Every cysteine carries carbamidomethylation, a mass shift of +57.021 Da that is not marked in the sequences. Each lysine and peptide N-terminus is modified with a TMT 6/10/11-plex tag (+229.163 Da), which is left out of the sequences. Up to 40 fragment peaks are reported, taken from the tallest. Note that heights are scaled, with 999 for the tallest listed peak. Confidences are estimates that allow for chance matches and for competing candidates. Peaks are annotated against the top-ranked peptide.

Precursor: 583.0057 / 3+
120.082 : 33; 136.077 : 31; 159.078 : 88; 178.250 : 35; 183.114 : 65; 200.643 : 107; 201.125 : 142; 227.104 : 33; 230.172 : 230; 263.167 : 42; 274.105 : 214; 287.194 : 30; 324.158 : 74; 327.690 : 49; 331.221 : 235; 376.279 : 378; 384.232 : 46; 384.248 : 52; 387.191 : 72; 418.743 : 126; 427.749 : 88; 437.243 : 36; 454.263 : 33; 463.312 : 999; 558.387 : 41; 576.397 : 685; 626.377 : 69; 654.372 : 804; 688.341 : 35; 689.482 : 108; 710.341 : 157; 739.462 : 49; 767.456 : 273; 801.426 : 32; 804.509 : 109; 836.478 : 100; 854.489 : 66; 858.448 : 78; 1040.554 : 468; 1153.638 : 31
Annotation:
376.279	y1 +K
858.448	b6
230.172	cleaved tag
Match: LAEAEDIIETGK
Est. probability: 0.60
Runners-up: anything else (0.40)

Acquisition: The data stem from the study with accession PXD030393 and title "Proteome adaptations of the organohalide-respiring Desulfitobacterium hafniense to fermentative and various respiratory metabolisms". Species sampled: Desulfitobacterium hafniense DCB-2. Experimental condition: strain: DCB-2; material: cells; extract: OFF-Gel peptide fraction; fraction: 01. The sample was digested using trypsin. MS2 spectra: HCD, acquired on Orbitrap Fusion Lumos.